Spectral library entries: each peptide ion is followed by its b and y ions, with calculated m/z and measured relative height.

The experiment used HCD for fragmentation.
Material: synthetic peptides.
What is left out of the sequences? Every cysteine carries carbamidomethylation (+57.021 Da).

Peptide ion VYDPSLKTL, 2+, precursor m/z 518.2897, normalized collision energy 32
132.102 96 y1
233.150 47 y2
263.139 247 b2
329.710 259 y6++
361.245 280 y3
378.166 204 b3
402.219 19 b7++
474.329 90 y4
561.361 96 y5
658.413 999 y6
773.440 300 y7
936.504 107 y8

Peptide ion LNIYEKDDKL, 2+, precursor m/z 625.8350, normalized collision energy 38
132.102 74 y1
228.134 999 b2
260.197 102 y2
341.218 80 b3
375.224 87 y3
490.251 84 y4
618.346 182 y5
747.388 111 y6
910.452 317 y7

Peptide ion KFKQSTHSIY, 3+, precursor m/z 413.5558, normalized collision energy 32
182.081 999 y1
276.171 128 b2
295.165 55 y2
429.235 234 b7++
472.751 320 b8++
519.256 27 y4
529.293 22 b9++
720.404 34 b6

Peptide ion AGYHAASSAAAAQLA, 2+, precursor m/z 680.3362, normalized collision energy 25
203.139 188 y2
331.198 93 y3
402.235 28 y4
408.685 42 b9++
444.204 372 b10++
479.723 999 b11++
500.225 24 b5
515.241 801 b12++
571.262 51 b6
579.270 464 b13++
635.812 303 b14++
658.294 53 b7
816.363 82 b9
887.401 294 b10
931.484 20 y11
958.438 353 b11
1029.475 289 b12
1157.533 283 b13

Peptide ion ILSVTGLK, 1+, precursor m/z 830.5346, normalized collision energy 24
317.218 791 y3
418.266 999 y4
517.334 380 y5
571.345 429 b6
604.366 857 y6
684.429 585 b7

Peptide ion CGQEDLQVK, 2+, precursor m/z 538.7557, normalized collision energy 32
147.113 838 y1
218.059 652 b2
244.166 13 y4++
246.181 756 y2
346.118 519 b3
374.240 297 y3
430.230 51 y7++
475.161 134 b4
487.324 613 y4
590.188 214 b5
602.351 697 y5
703.272 93 b6
731.393 999 y6
859.452 406 y7
916.473 703 y8

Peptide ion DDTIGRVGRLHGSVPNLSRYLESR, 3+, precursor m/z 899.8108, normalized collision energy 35
175.119 129 y1
231.061 15 b2
262.151 216 y2
332.109 31 b3
485.757 10 b9++
610.828 10 b11++
617.831 11 y10++
658.315 12 b6
667.341 20 y5
682.855 11 b13++
732.389 21 b14++
739.392 11 y13++
837.937 10 b16++
864.463 13 y15++
894.479 999 b17++
1218.641 26 b22++

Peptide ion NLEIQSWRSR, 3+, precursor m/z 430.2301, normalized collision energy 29
175.119 26 y1
228.134 63 b2
262.151 22 y2
302.669 11 y4++
346.185 74 y5++
357.177 23 b3
410.215 183 y6++
466.757 579 y7++
514.270 5 b8++
531.278 999 y8++
587.820 143 y9++
604.331 6 y4
691.363 18 y5
819.422 6 y6

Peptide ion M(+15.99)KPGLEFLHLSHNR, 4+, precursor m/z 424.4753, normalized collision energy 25
175.119 51 y1
213.614 32 y3++
255.137 54 y6+++
257.130 41 y4++
272.152 35 b5++
276.138 77 b2
289.162 82 y2
292.831 55 y7+++
313.672 104 y5++
336.673 72 b6++
341.854 206 y8+++
357.188 4 b9+++
373.190 43 b3
382.202 879 y6++
384.868 26 y9+++
410.207 12 b7++
422.563 33 y10+++
423.894 34 b11+++
426.221 111 y3
430.212 168 b4
438.744 468 y7++
441.570 10 y11+++
466.749 23 b8++
469.580 4 b12+++
473.921 968 y12+++
512.278 999 y8++
513.253 356 y4
516.620 109 y13+++
535.279 52 b9++
543.296 155 b5
576.799 604 y9++
626.337 308 y5
633.341 79 y10++
635.337 7 b11++
661.852 191 y11++
672.339 80 b6
710.378 64 y12++
763.396 89 y6
819.407 28 b7
876.480 8 y7
932.491 12 b8

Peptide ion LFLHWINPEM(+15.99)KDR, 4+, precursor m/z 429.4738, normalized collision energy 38
175.119 999 y1
256.155 30 b4++
261.160 107 b2
283.142 136 y4++
290.146 282 y2
396.189 329 y6++
418.241 305 y3
447.884 31 y10+++
453.211 57 y7++
511.303 17 b4
565.276 331 y4
602.793 20 y9++
694.319 140 y5
697.382 141 b5
791.372 221 y6
905.415 90 y7
1018.499 23 y8

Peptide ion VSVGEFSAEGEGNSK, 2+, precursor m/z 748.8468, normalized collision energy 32
147.113 175 y1
187.108 458 b2
234.145 140 y2
405.209 333 y4
534.252 110 y5
591.273 505 y6
699.313 76 y14++
720.316 264 y7
791.353 346 y8
878.385 683 y9
1025.453 652 y10
1154.496 195 y11
1211.517 999 y12
1310.586 103 y13
1397.618 70 y14

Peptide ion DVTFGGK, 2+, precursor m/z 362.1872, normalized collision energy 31
147.113 164 y1
204.134 270 y2
204.616 9 y4++
215.103 169 b2
255.140 7 y5++
261.156 999 y3
316.150 16 b3
408.224 373 y4
509.272 697 y5
577.262 2 b6
608.340 8 y6

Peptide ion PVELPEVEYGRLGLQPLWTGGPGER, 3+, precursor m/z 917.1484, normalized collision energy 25
175.119 72 y1
197.128 323 b2
326.171 886 b3
439.255 765 b4
535.275 61 y10++
673.326 88 y7
840.951 80 b15++
928.992 77 y17++
993.513 112 y18++
1043.047 107 y19++
1069.542 166 y10
1107.569 80 y20++
1156.095 999 y21++
1212.637 88 y22++
1277.158 164 y23++

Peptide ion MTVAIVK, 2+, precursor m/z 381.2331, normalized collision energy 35
147.113 567 y1
233.095 206 b2
246.181 999 y2
265.189 9 y5++
332.164 30 b3
359.265 306 y3
403.201 35 b4
430.302 599 y4
529.371 437 y5
630.419 468 y6